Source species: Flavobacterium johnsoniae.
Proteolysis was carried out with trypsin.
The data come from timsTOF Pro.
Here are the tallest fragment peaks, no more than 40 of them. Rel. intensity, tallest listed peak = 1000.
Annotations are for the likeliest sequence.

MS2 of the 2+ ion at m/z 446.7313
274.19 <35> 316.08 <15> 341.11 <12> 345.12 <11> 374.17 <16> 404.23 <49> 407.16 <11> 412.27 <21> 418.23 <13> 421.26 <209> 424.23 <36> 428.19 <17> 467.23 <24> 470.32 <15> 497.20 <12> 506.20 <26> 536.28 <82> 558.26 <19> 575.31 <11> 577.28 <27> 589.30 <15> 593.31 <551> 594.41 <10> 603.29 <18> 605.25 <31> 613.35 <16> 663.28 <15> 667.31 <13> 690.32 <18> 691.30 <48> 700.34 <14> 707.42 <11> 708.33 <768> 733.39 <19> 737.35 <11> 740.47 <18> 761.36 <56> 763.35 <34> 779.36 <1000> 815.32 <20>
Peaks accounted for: 274.19 y2, 404.23 y3-NH3, 421.26 y3, 536.28 y4, 593.31 y5, 690.32 y6-H2O, 691.30 y6-NH3, 700.34 b7-H2O, 708.33 y6, 761.36 y7-H2O, 779.36 y7
Match: IADGDFVR (very strong)
Elemental formula: C39H61N11O13; Explained intensity: 85%; Backbone bonds with an ion: 6 of 7; Protein match: TonB-linked outer membrane protein, SusC/RagA family (SAMN05444388_11091, A0A1M5SQC9); Residues: 1160-1167; Order taken from the database: V7-R8